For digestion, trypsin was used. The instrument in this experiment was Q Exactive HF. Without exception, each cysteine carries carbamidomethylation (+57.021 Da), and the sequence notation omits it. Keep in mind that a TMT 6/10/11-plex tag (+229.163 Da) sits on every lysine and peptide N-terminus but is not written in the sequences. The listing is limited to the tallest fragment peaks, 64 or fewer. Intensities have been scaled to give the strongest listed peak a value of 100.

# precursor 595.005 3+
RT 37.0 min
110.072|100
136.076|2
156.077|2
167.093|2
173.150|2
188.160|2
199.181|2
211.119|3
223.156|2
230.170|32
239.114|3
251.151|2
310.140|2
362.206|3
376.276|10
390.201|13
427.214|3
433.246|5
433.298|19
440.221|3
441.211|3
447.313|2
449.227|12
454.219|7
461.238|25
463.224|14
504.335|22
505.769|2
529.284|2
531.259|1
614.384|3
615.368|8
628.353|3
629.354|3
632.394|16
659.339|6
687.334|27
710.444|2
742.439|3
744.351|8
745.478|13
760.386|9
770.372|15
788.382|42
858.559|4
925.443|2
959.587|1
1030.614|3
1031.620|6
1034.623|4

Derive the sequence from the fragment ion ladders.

The neutral mass of the precursor (m/z 595.005, 3+) is 1781.993 Da.

y-ion series, C-terminus onward, starting at 19.018 (water plus a proton):
y1 376.276: +357.258 = K(+229.16)
y2 433.298: +57.022 = G
y3 504.335: +71.037 = A
y4 632.394: +128.059 = Q
y5 745.478: +113.084 = L/I
y6 858.559: +113.081 = L/I
Final y -> MH+: 924.44 = a gap (residues unknown)

Here is the b series, read from the N-terminus and starting from a proton (1.007):
b1 390.201: +389.194 = C(+57.02) with the terminal +229.16
b2 461.238: +71.037 = A
b4 687.334: +226.096 = possibly E + P
b5 788.382: +101.048 = T
b6 925.443: +137.061 = H

Putting the steps together: CA<226.096>THLLQAGK. This is not a full sequence. Mass does not tell L from I, so L stands for either.

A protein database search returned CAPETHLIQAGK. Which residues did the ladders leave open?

- PE: calculated 226.095, observed 226.096
The peptide's calculated mass is 1781.986 Da.

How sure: 99%
Identified fragments:
mz,ion
110.072,imm. H
211.119,internal TH-CO
223.156,internal HL-CO
230.170,tag ion
239.114,internal TH
251.151,internal HL
362.206,a1
376.276,y1
390.201,b1
433.246,a2
433.298,y2
454.219,b6-H2O²⁺
461.238,b2
463.224,b6²⁺
504.335,y3
614.384,y4-H2O
615.368,y4-NH3
632.394,y4
659.339,a4
687.334,b4
745.478,y5
760.386,a5
770.372,b5-H2O
788.382,b5
858.559,y6
925.443,b6